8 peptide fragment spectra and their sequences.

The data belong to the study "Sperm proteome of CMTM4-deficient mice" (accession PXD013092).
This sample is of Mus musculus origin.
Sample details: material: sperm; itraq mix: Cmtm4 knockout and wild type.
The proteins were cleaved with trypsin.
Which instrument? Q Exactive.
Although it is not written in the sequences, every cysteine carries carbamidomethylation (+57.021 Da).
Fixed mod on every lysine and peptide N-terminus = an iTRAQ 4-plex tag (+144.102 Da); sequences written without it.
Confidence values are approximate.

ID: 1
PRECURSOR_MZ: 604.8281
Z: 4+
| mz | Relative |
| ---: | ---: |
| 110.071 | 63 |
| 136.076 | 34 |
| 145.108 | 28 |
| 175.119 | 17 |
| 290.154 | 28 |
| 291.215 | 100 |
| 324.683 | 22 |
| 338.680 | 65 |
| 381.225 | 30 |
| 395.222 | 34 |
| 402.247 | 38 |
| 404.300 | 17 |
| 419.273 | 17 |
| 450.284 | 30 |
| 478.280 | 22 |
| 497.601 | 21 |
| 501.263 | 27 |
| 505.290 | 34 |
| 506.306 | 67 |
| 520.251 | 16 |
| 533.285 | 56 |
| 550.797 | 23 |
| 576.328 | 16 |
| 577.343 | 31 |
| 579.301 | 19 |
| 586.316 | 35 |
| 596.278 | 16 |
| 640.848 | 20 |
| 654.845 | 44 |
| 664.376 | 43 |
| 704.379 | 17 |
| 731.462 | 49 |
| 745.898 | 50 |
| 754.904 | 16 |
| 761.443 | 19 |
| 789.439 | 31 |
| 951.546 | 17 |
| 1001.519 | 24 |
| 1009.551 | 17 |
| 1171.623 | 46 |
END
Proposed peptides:
* RDYPLPDVAHVTMLSASQK | 99%
Modifications: only the fixed ones | Backbone bonds with an ion: 14 of 18 | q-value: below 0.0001
Assignments: 110.07 (imm. H), 136.08 (imm. Y), 145.11 (whole tag), 290.15 (b(3)^2+), 291.22 (y(1)), 338.68 (b(4)^2+), 395.22 (b(5)^2+), 402.25 (y(2)-17), 419.27 (y(2)), 501.26 (b(7)^2+), 506.31 (y(3)), 520.25 (internal PDVAH), 550.80 (b(8)^2+), 577.34 (y(4)), 579.30 (b(3)), 586.32 (b(9)^2+), 654.85 (b(10)^2+), 664.38 (y(5)), 704.38 (b(11)^2+), 745.90 (b(12)-18^2+), 754.90 (b(12)^2+), 761.44 (a(5)), 789.44 (b(5)), 1001.52 (b(7)), 1009.55 (y(8)), 1171.62 (b(9))

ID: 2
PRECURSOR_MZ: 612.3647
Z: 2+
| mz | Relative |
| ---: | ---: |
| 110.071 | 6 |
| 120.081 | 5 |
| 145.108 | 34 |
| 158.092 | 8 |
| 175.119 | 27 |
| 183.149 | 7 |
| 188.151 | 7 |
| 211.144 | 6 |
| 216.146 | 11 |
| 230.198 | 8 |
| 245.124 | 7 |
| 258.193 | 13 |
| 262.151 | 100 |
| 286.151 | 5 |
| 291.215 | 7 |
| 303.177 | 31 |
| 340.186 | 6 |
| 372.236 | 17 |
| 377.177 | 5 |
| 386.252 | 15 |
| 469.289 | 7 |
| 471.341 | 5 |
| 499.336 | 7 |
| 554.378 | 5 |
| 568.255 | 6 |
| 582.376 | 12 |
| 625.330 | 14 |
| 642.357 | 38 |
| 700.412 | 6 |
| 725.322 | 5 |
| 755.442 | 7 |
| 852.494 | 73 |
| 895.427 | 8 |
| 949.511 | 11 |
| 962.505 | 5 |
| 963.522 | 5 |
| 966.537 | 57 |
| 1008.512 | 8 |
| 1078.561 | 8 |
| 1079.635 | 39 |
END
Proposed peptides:
* INPLPIEQR | 99%
Modifications: only the fixed ones | Backbone bonds with an ion: 6 of 8 | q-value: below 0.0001
Assignments: 145.11 (whole tag), 158.09 (y(1)-17), 175.12 (y(1)), 183.15 (internal PL-28), 211.14 (internal PL), 230.20 (a(1)), 258.19 (b(1)), 286.15 (y(2)-17), 303.18 (y(2)), 340.19 (internal PIE), 372.24 (b(2)), 469.29 (b(3)), 554.38 (a(4)), 582.38 (b(4)), 625.33 (y(5)-17), 642.36 (y(5)), 755.44 (y(6)), 852.49 (y(7)), 949.51 (y(8)-17), 966.54 (y(8))

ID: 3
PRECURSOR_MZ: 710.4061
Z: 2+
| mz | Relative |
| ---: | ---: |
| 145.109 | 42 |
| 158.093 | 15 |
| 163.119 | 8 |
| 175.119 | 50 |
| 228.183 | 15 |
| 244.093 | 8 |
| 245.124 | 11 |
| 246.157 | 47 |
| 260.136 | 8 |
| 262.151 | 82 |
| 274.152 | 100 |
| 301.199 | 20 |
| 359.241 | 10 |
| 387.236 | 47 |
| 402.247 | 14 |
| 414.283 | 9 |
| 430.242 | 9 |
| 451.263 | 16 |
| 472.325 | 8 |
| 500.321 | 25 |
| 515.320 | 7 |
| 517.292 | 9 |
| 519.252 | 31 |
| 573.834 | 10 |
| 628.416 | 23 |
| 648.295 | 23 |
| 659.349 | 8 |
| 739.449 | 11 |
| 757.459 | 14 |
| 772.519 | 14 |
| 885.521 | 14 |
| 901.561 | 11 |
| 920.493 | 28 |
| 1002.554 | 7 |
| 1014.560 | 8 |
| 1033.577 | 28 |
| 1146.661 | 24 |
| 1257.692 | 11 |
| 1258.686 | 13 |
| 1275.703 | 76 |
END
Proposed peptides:
* EILKEQESR | 99%
Modifications: only the fixed ones | Backbone bonds with an ion: 7 of 8 | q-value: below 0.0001
Assignments: 145.11 (whole tag), 158.09 (y(1)-17), 175.12 (y(1)), 245.12 (y(2)-17), 246.16 (a(1)), 262.15 (y(2)), 274.15 (b(1)), 359.24 (a(2)), 387.24 (b(2)), 402.25 (internal KE), 472.33 (a(3)), 500.32 (b(3)), 517.29 (y(7)^2+), 519.25 (y(4)), 573.83 (y(8)^2+), 628.42 (internal ILKE), 648.30 (y(5)), 659.35 (internal KEQE), 772.52 (b(4)), 901.56 (b(5)), 920.49 (y(6)), 1033.58 (y(7)), 1146.66 (y(8))

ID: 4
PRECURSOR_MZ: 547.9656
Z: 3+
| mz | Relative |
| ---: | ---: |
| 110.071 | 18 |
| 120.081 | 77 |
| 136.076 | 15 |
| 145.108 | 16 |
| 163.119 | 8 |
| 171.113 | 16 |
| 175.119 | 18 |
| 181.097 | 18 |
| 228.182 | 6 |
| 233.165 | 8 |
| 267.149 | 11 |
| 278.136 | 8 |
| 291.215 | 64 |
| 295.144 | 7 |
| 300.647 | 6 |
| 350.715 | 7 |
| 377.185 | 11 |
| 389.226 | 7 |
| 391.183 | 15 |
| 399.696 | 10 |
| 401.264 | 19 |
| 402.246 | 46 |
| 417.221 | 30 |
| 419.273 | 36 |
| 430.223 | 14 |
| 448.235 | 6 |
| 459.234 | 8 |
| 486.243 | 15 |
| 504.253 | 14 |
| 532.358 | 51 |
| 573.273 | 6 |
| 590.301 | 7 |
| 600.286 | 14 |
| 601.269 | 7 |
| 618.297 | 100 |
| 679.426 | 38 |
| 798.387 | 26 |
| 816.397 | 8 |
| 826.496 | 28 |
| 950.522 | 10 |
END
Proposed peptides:
* SGQSNPTFFLQK | 99%
Modifications: only the fixed ones | Backbone bonds with an ion: 8 of 11 | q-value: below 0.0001
Assignments: 120.08 (imm. F), 145.11 (whole tag), 267.15 (internal FF-28), 291.22 (y(1)), 295.14 (internal FF), 389.23 (a(3)), 401.26 (y(2)-18), 402.25 (y(2)-17), 417.22 (b(3)), 419.27 (y(2)), 486.24 (b(4)-18), 504.25 (b(4)), 532.36 (y(3)), 590.30 (a(5)), 600.29 (b(5)-18), 601.27 (b(5)-17), 618.30 (b(5)), 679.43 (y(4)), 798.39 (b(7)-18), 816.40 (b(7)), 826.50 (y(5))

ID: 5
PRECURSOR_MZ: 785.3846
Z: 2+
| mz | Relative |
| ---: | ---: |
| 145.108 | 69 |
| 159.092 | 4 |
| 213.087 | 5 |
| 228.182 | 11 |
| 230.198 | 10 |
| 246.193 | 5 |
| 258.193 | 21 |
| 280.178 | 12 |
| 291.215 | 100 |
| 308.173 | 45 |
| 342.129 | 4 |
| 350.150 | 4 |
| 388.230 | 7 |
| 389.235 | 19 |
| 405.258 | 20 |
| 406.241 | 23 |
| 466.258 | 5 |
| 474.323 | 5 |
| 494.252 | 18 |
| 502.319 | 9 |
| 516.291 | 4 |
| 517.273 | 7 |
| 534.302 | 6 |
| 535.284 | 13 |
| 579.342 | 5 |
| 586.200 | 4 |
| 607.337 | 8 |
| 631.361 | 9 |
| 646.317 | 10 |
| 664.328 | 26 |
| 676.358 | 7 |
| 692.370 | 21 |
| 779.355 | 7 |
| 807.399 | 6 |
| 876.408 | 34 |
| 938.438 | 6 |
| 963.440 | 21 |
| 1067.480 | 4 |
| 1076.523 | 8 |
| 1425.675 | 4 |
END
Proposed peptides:
* YWLSPDEEDK | 99%
Modifications: only the fixed ones | Backbone bonds with an ion: 9 of 9 | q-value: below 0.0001
Assignments: 145.11 (whole tag), 159.09 (imm. W), 213.09 (internal PD), 280.18 (a(1)), 291.22 (y(1)), 308.17 (b(1)), 342.13 (internal PDE), 388.23 (y(2)-18), 406.24 (y(2)), 466.26 (a(2)), 494.25 (b(2)), 517.27 (y(3)-18), 535.28 (y(3)), 579.34 (a(3)), 586.20 (internal PDEED), 607.34 (b(3)), 646.32 (y(4)-18), 664.33 (y(4)), 676.36 (b(4)-18), 779.36 (y(5)), 876.41 (y(6)), 963.44 (y(7)), 1076.52 (y(8))

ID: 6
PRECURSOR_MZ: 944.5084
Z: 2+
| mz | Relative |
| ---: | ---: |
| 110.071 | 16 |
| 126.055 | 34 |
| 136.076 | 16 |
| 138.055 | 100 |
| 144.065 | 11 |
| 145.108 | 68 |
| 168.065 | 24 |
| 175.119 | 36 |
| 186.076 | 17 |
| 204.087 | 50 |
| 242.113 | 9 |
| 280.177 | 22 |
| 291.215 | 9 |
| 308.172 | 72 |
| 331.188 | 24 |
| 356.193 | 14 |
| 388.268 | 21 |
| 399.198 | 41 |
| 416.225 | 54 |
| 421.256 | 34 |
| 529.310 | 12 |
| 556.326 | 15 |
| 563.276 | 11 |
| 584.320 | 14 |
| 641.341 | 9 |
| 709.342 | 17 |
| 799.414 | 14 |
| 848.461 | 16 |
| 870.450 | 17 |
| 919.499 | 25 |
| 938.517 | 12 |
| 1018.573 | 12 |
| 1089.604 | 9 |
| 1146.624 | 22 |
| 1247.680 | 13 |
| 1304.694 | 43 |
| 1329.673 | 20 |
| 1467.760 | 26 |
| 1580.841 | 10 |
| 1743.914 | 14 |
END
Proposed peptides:
* YLYGTGAVAGVYLPGSR | 99%
Modifications: only the fixed ones | Backbone bonds with an ion: 12 of 16 | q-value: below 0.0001
Assignments: 136.08 (imm. Y), 145.11 (whole tag), 175.12 (y(1)), 242.11 (internal PGS), 280.18 (a(1)), 308.17 (b(1)), 399.20 (y(4)-17), 416.23 (y(4)), 421.26 (b(2)), 529.31 (y(5)), 556.33 (a(3)), 584.32 (b(3)), 641.34 (b(4)), 799.41 (b(6)), 848.46 (y(8)), 870.45 (b(7)), 919.50 (y(9)), 1018.57 (y(10)), 1089.60 (y(11)), 1146.62 (y(12)), 1247.68 (y(13)), 1304.69 (y(14)), 1467.76 (y(15)), 1580.84 (y(16))

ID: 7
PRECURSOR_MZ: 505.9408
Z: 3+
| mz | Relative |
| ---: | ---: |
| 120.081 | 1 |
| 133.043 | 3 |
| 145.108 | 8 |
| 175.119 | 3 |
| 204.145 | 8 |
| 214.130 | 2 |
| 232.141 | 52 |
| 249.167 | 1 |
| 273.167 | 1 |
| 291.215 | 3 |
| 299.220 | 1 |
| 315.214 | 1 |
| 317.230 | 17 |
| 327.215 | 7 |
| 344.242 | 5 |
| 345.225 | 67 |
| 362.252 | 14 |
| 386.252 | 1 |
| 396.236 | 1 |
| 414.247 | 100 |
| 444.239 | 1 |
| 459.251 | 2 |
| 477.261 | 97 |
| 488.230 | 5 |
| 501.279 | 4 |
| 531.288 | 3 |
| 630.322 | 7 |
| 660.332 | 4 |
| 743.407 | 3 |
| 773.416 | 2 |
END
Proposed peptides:
* QLDELLENLER | 90%
Modifications: only the fixed ones | Backbone bonds with an ion: 8 of 10 | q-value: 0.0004
Assignments: 145.11 (whole tag), 175.12 (y(1)), 273.17 (b(1)), 386.25 (b(2)), 501.28 (b(3)), 531.29 (y(4)), 630.32 (b(4)), 660.33 (y(5)), 743.41 (b(5)), 773.42 (y(6))

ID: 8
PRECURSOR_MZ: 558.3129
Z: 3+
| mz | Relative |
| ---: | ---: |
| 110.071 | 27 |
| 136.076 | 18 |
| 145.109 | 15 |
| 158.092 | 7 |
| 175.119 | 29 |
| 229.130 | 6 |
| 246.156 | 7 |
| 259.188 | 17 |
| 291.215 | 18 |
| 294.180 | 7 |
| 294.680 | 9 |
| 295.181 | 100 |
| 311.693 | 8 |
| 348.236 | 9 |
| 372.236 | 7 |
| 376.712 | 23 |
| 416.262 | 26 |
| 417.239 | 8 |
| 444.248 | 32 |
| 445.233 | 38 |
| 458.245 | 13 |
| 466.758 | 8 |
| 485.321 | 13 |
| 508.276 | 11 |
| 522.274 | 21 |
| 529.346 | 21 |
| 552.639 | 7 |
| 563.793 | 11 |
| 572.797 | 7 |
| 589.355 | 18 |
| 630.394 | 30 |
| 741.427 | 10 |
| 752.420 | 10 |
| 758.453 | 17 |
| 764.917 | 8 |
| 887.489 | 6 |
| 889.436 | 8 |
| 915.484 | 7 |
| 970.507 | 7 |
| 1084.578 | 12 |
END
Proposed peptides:
* GKDYYQTLGLAR | 99%
Modifications: only the fixed ones | Backbone bonds with an ion: 8 of 11 | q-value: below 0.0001
Assignments: 136.08 (imm. Y), 145.11 (whole tag), 158.09 (y(1)-17), 175.12 (y(1)), 229.13 (y(2)-17), 246.16 (y(2)), 295.18 (b(3)^2+), 376.71 (b(4)^2+), 416.26 (y(4)), 458.25 (b(5)^2+), 522.27 (b(6)^2+), 529.35 (y(5)), 552.64 (p-17^3+), 563.79 (b(7)-18^2+), 572.80 (b(7)^2+), 589.36 (b(3)), 630.39 (y(6)), 741.43 (y(7)-17), 752.42 (b(4)), 758.45 (y(7)), 887.49 (a(5)), 915.48 (b(5)), 1084.58 (y(9))